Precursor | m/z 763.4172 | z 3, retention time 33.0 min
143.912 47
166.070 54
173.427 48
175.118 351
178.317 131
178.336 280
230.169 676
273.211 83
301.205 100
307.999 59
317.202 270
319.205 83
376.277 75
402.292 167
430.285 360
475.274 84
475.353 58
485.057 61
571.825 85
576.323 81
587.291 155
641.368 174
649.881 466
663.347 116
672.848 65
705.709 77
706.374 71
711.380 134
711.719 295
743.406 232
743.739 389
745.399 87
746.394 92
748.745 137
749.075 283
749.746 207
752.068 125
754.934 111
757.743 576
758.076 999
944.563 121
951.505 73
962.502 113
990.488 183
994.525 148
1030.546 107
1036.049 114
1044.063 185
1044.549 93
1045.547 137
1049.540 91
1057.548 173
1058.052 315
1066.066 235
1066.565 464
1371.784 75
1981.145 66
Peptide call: (tmt)-ASSTSTPEPTRK(tmt)PWER (99%)
Formula: C94[13C]8H164N26[15N]2O31
Error: -1.3 ppm
Intensity explained: 47%
Bond coverage: 8 of 15
Species: Homo sapiens
Neutral mass: 2287.230 Da
Assignments: 175.12 -> y1; 230.17 -> cleaved tag; 273.21 -> a1; 301.21 -> b1; 475.27 -> b3; 576.32 -> b4; 587.29 -> y4; 641.37 -> y8-17^2+; 649.88 -> y8^2+; 663.35 -> b5; 672.85 -> b11^2+; 746.39 -> b6-18; 757.74 -> precursor-17^3+; 758.08 -> precursor-17^3+ isotope; 944.56 -> y5; 990.49 -> b8; 994.53 -> y15^2+; 1057.55 -> b15^2+; 1058.05 -> b15^2+ isotope

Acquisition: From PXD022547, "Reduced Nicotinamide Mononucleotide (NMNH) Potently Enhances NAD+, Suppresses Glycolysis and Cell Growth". The biological source of the sample is Homo sapiens. Recorded for this sample: material: cultured cells. The digesting enzyme was trypsin. These are HCD spectra acquired on Orbitrap Fusion Lumos.